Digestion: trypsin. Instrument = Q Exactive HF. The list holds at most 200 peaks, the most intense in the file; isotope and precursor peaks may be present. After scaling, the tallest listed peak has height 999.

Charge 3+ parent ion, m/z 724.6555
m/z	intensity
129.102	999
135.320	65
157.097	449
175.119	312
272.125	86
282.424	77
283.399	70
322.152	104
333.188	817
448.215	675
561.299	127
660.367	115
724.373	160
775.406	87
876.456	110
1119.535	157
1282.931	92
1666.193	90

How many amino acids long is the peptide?
Residue count: 20.

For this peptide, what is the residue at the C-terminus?
Residue: arginine (R).

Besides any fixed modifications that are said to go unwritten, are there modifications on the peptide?
Yes. The peptide carries the following: deamidation on N17.

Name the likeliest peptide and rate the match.
1. GVDSNNNNTHNETDVIN[+0.9840]SAR (firm)

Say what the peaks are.
* 129.102 = a2
* 157.097 = b2
* 175.119 = y1
* 272.125 = b3
* 333.188 = y3
* 448.215 = y4
* 561.299 = y5
* 660.367 = y6
* 1119.535 = y10

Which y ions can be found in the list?
y1, y3, y4, y5, y6 and y10.

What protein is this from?
hydroxyethylthiazole kinase (PF3D7_1239600, Q8I527), residues 164 to 183.